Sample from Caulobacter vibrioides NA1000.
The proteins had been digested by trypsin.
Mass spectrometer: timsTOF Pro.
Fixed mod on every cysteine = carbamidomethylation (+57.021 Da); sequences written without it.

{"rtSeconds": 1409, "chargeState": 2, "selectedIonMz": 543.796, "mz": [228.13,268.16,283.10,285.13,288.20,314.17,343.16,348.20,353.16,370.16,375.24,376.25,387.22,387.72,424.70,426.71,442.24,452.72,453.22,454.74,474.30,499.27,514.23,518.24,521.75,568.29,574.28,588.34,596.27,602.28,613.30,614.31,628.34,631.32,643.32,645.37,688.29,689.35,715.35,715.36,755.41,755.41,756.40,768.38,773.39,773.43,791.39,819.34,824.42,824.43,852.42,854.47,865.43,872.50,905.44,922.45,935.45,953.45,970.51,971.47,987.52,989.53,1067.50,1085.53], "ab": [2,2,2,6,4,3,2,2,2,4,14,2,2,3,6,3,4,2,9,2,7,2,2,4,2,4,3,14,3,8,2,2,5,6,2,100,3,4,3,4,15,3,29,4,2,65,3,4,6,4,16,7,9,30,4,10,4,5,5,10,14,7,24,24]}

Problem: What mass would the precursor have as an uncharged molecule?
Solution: 1085.577 Da. Working: subtract the proton mass 1.00728 from the m/z, then multiply by 2.

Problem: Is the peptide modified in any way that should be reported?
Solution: No modifications to list.

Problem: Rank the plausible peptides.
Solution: VDVQGNVSLR
Conf.: 0.99

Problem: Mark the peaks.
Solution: 228.13 is internal VQ, 288.20 is y2, 314.17 is b3, 343.16 is internal DVQ, 375.24 is y3, 387.22 is y7²⁺, 442.24 is b4, 474.30 is y4, 588.34 is y5, 596.27 is b6-NH3, 613.30 is b6, 628.34 is y6-NH3, 645.37 is y6, 755.41 is y7-H2O, 756.40 is y7-NH3, 773.43 is y7, 872.50 is y8, 970.51 is y9-NH3, 987.52 is y9

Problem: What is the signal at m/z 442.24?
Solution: The peak at m/z 442.24 belongs to b4, i.e. the first 4 residues (VDVQ), charge 1+.

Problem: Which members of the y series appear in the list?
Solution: y2, y3, y4, y5, y6, y7, y8 and y9.

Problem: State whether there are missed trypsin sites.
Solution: It has none.